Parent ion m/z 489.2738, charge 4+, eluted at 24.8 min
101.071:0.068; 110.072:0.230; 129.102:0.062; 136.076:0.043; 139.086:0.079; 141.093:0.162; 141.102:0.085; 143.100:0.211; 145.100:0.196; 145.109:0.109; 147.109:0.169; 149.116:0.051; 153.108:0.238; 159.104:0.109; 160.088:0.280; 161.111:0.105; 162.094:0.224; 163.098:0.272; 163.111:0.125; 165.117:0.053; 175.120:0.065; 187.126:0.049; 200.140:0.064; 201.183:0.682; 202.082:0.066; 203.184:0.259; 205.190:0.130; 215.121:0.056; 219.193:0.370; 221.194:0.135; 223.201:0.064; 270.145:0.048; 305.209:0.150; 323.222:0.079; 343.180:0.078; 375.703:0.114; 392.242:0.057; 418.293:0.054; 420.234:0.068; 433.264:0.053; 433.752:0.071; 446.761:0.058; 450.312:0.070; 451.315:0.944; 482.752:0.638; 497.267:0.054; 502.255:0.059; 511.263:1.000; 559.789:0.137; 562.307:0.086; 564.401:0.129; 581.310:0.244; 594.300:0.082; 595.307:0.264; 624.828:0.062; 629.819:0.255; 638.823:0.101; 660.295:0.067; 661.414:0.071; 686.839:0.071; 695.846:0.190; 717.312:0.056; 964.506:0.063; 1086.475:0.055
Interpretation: [+304.2054]-SSDRVDGPASNLK[+304.2054]
Posterior probability: 0.99
PTMs: an iTRAQ 8-plex tag on the N-terminus and an iTRAQ 8-plex tag on K13 | Calculated monoisotopic mass: 1953.0741 Da | Error: -4.1 ppm | Explained intensity: 42% | Bond coverage: 10 of 12 | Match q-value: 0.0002 | Order taken from the database: S2-D3, V5-D6
Peak assignments:
internal SN	202.082
whole tag	305.209
b4²⁺	375.703
b1	392.242
y1	451.315
b6²⁺	482.752
b7-H2O²⁺	502.255
b7²⁺	511.263
b8²⁺	559.789
y2	564.401
b3	594.300
b9²⁺	595.307
b10-H2O²⁺	629.819
b10²⁺	638.823
y3-NH3	661.414
b11-H2O²⁺	686.839
b11²⁺	695.846
b6	964.506

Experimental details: Taxon: Homo sapiens. The sample: material: uterosacral ligament connective tissue. Digest: trypsin. MS used: Q Exactive.